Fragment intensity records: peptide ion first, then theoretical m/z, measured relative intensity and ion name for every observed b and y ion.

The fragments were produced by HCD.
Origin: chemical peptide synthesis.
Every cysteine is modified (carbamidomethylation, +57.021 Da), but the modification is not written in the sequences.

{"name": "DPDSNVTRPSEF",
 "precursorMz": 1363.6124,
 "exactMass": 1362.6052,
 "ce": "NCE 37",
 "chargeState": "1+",
 "peak_list": {"213.09": [12, "b2"], "328.11": [16, "b3"], "479.21": [26, "y4"], "529.19": [13, "b5"], "628.26": [11, "b6"], "736.36": [9, "y6"], "1036.51": [75, "y9"], "1248.59": [100, "y11"]}}

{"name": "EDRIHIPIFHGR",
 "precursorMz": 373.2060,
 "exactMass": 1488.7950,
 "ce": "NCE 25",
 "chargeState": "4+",
 "peak_list": {"175.12": [3, "y1"], "185.10": [8, "y3^2"], "232.14": [21, "y2"], "242.81": [6, "y6^3"], "258.64": [6, "y4^2"], "280.50": [1, "y7^3"], "315.18": [5, "y5^2"], "326.16": [25, "b5^2"], "363.71": [100, "y6^2"], "369.20": [61, "y3"], "382.71": [10, "b6^2"], "401.18": [4, "b3"], "420.25": [8, "y7^2"], "431.23": [11, "b7^2"], "454.26": [1, "y11^3"], "487.77": [9, "b8^2"], "488.78": [2, "y8^2"], "514.26": [5, "b4"], "516.27": [62, "y4"], "561.31": [2, "b9^2"], "629.35": [17, "y5"], "651.32": [47, "b5"], "726.40": [8, "y6"], "764.40": [7, "b6"]}}

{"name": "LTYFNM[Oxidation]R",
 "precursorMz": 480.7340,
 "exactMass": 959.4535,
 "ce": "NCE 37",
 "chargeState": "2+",
 "peak_list": {"175.12": [45, "y1"], "215.14": [45, "b2"], "292.14": [3, "y4^2"], "322.15": [10, "y2"], "436.20": [52, "y3"], "583.27": [100, "y4"], "746.33": [55, "y5"], "847.38": [24, "y6"]}}

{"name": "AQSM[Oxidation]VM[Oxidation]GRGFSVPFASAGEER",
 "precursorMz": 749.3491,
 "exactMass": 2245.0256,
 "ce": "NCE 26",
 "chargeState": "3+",
 "peak_list": {"200.10": [15, "b2"], "304.16": [5, "y2"], "482.23": [77, "y9^2"], "490.23": [7, "y4"], "531.76": [4, "y10^2"], "549.25": [5, "b10^2"], "561.26": [6, "y5"], "592.76": [13, "b11^2"], "642.30": [8, "b12^2"], "648.29": [17, "y6"], "719.33": [24, "y7"], "783.89": [6, "y15^2"], "857.40": [5, "y16^2"], "866.40": [14, "y8"], "906.94": [5, "y17^2"], "907.42": [5, "b18^2"], "963.45": [100, "y9"], "980.46": [4, "y18^2"], "1023.97": [30, "y19^2"], "1149.55": [4, "y11"], "1184.52": [5, "b11"], "1283.59": [30, "b12"]}}

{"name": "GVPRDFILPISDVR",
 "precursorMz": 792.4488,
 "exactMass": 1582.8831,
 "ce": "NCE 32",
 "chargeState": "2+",
 "peak_list": {"175.12": [11, "y1"], "274.19": [100, "y2"], "410.25": [2, "b4"], "498.29": [1, "b9^2"], "525.28": [7, "b5"], "686.38": [9, "y6"], "714.40": [6, "y12^2"], "785.43": [1, "b7"], "799.47": [7, "y7"], "898.51": [10, "b8"], "912.55": [2, "y8"], "1059.62": [6, "y9"], "1108.65": [2, "b10"], "1174.65": [4, "y10"], "1310.71": [71, "b12"]}}

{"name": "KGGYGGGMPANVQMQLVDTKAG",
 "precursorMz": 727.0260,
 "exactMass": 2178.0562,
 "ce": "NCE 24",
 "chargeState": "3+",
 "peak_list": {"147.08": [12, "y2"], "275.17": [25, "y3"], "376.22": [25, "y4"], "481.75": [12, "y9^2"], "491.25": [75, "y5"], "495.73": [62, "b11^2"], "545.26": [88, "b12^2"], "590.31": [75, "y6"], "609.29": [38, "b13^2"], "674.81": [50, "b14^2"], "703.40": [38, "y7"], "708.31": [100, "b8"], "736.38": [25, "y14^2"], "738.84": [50, "b15^2"], "795.38": [75, "b16^2"], "831.46": [50, "y8"], "844.92": [25, "b17^2"], "876.40": [38, "b10"], "952.95": [25, "b19^2"], "962.50": [50, "y9"], "990.45": [62, "b11"], "1089.51": [38, "b12"], "1090.56": [50, "y10"], "1217.57": [25, "b13"]}}

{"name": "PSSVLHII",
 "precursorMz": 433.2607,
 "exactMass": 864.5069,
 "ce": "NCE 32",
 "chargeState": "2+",
 "peak_list": {"132.10": [8, "y1"], "185.09": [23, "b2"], "245.19": [23, "y2"], "272.12": [9, "b3"], "311.17": [100, "b6^2"], "367.71": [11, "b7^2"], "371.19": [35, "b4"], "382.24": [47, "y3"], "484.28": [49, "b5"], "495.33": [14, "y4"], "621.34": [51, "b6"], "681.43": [16, "y6"], "768.46": [36, "y7"]}}

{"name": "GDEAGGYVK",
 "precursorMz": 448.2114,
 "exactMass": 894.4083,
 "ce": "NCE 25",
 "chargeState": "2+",
 "peak_list": {"147.11": [33, "y1"], "173.06": [51, "b2"], "246.18": [17, "y2"], "262.15": [7, "y5^2"], "297.67": [1, "y6^2"], "302.10": [29, "b3"], "362.19": [1, "y7^2"], "373.14": [7, "b4"], "409.24": [10, "y3"], "419.70": [2, "y8^2"], "466.27": [12, "y4"], "523.29": [100, "y5"], "594.32": [79, "y6"], "723.37": [35, "y7"]}}

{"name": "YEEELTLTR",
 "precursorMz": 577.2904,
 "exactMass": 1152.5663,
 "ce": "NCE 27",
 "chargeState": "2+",
 "peak_list": {"175.12": [4, "y1"], "276.17": [8, "y2"], "293.11": [51, "b2"], "389.25": [11, "y3"], "422.16": [10, "b3"], "490.30": [32, "y4"], "551.20": [6, "b4"], "603.38": [26, "y5"], "664.28": [2, "b5"], "732.43": [30, "y6"], "861.47": [100, "y7"], "990.51": [19, "y8"]}}

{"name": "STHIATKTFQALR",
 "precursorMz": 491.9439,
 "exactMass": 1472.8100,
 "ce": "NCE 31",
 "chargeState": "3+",
 "peak_list": {"175.12": [21, "y1"], "189.09": [10, "b2"], "288.20": [9, "y2"], "317.69": [9, "y5^2"], "326.15": [64, "b3"], "359.24": [44, "y3"], "420.73": [3, "b8^2"], "432.26": [22, "y7^2"], "439.23": [23, "b4"], "482.78": [22, "y8^2"], "487.30": [84, "y4"], "510.27": [17, "b5"], "518.30": [72, "y9^2"], "574.84": [67, "y10^2"], "611.31": [10, "b6"], "634.37": [100, "y5"], "643.37": [26, "y11^2"], "735.41": [97, "y6"], "739.41": [3, "b7"], "863.51": [14, "y7"], "964.56": [15, "y8"], "1035.59": [20, "y9"]}}

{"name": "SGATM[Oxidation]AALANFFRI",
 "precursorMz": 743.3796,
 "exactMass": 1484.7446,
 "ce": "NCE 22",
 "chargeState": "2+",
 "peak_list": {"216.10": [10, "b3"], "288.20": [38, "y2"], "317.15": [19, "b4"], "435.27": [29, "y3"], "464.18": [24, "b5"], "535.22": [33, "b6"], "582.34": [29, "y4"], "585.31": [14, "y10^2"], "606.26": [43, "b7"], "635.83": [48, "y11^2"], "671.35": [5, "y12^2"], "677.83": [76, "b13^2"], "696.38": [62, "y5"], "719.34": [38, "b8"], "767.42": [100, "y6"], "790.38": [24, "b9"], "880.50": [67, "y7"], "904.42": [10, "b10"], "951.54": [62, "y8"], "1022.58": [52, "y9"], "1051.49": [10, "b11"], "1169.61": [24, "y10"], "1198.56": [5, "b12"]}}

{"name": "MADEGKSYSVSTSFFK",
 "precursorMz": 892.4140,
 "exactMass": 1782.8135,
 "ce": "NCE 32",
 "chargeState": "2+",
 "peak_list": {"147.11": [52, "y1"], "203.08": [35, "b2"], "294.18": [88, "y2"], "318.11": [79, "b3"], "441.25": [36, "y3"], "447.15": [28, "b4"], "485.20": [1, "b9^2"], "504.18": [16, "b5"], "528.28": [34, "y4"], "534.74": [3, "b10^2"], "578.25": [4, "b11^2"], "629.33": [20, "y5"], "632.27": [19, "b6"], "640.83": [9, "y11^2"], "669.34": [18, "y12^2"], "672.29": [2, "b13^2"], "716.36": [65, "y6"], "719.30": [26, "b7"], "733.86": [20, "y13^2"], "791.38": [25, "y14^2"], "815.43": [21, "y7"], "819.36": [2, "b15^2"], "826.89": [20, "y15^2"], "882.37": [10, "b8"], "902.46": [49, "y8"], "969.40": [7, "b9"], "1065.53": [39, "y9"], "1068.47": [12, "b10"], "1152.56": [100, "y10"], "1155.50": [5, "b11"], "1256.55": [2, "b12"], "1280.65": [14, "y11"], "1337.67": [29, "y12"], "1343.58": [4, "b13"], "1466.72": [6, "y13"], "1490.65": [4, "b14"], "1581.74": [7, "y14"], "1637.72": [2, "b15"], "1652.78": [2, "y15"]}}